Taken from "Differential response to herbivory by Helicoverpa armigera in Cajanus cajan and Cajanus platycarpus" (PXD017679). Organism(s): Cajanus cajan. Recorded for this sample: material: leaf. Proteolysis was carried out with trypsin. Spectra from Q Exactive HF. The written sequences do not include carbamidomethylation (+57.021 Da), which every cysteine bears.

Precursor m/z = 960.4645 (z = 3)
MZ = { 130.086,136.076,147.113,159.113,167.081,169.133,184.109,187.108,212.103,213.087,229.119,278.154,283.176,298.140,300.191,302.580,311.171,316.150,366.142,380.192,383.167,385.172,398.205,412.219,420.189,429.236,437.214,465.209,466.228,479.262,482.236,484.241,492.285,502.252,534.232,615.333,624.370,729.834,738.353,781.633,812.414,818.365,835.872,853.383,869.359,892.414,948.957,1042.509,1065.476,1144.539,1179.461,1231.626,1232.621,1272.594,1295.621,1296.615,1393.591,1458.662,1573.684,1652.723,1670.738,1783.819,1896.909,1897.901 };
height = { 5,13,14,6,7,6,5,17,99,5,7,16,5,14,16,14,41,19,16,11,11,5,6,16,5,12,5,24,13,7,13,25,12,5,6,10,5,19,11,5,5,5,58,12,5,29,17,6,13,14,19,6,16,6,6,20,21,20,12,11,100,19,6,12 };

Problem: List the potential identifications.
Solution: GNPNVSVESVILPDGEQYKDMDTLMK
Confidence: 99%

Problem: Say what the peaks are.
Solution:
130.086: y1-NH3
136.076: immonium Y
147.113: y1
159.113: int VS-CO
184.109: int NP-CO
187.108: int VS
212.103: int NP
213.087: int PD
229.119: int VE
278.154: y2
298.140: int SVE-H2O
300.191: int SVI
311.171: int PNV
316.150: int SVE
366.142: b4-NH3
383.167: b4
398.205: int PNVS
429.236: int ESVI
465.209: b5-NH3
482.236: b5
492.285: y4
729.834: y12^2
738.353: y6
835.872: y14^2
853.383: y7
892.414: y15^2
948.957: y16^2
1144.539: y9
1272.594: y10
1458.662: y12
1573.684: y13
1652.723: y14-H2O
1670.738: y14
1783.819: y15
1896.909: y16
1897.901: y16 13C

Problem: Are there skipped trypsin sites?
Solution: Missed sites: 1, after K19.

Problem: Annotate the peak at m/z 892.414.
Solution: The peak at m/z 892.414 is assigned to y15^2, which represents the last 15 residues (LPDGEQYKDMDTLMK), charge 2+.